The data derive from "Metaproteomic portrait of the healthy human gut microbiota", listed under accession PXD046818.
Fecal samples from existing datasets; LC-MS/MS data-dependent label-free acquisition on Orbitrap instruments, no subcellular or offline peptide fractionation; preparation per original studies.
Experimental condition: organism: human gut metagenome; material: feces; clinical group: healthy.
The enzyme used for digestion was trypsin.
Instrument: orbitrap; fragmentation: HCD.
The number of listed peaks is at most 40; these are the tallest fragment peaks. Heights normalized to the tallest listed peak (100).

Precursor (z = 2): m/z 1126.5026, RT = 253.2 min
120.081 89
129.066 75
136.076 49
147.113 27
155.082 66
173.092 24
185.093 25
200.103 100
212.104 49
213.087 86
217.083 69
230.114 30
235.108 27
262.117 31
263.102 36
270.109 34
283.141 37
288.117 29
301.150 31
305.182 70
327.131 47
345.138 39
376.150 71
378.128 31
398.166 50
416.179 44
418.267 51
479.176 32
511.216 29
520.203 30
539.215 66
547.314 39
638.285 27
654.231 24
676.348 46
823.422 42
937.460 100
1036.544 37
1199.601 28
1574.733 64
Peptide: AGATDFDPDYYVNFEEIGTK (high, 99%)
Theoretical neutral mass: 2250.9957 Da; Precursor error: -2.2 ppm; Matched intensity: 93%; Backbone bonds with an ion: 14 of 19; Precursor neutral mass: 2250.991 Da; Order not shown by the fragments: A1-G2, F6-D7, P8-Y10, G18-T19
Peak annotations: 120.081 -> imm. F, 129.066 -> b2, 136.076 -> imm. Y, 147.113 -> y1, 155.082 -> AT-H2O internal, 173.092 -> AT internal, 185.093 -> DP-CO internal, 200.103 -> b3, 212.104 -> GAT-H2O internal, 213.087 -> DP internal, 217.083 -> TD internal, 230.114 -> GAT internal, 235.108 -> DF-CO internal, 262.117 -> NF internal, 263.102 -> DF internal, 270.109 -> ATD-H2O internal, 283.141 -> b4-H2O, 288.117 -> ATD internal, 301.150 -> b4, 305.182 -> y3, 376.150 -> PDY internal, 378.128 -> DFD internal, 398.166 -> b5-H2O, 416.179 -> b5, 418.267 -> y4, 479.176 -> TDFD internal, 520.203 -> NFEE internal, 539.215 -> PDYY internal, 547.314 -> y5, 638.285 -> PDYYV internal, 676.348 -> y6, 823.422 -> y7, 937.460 -> y8, 1036.544 -> y9, 1199.601 -> y10, 1574.733 -> y13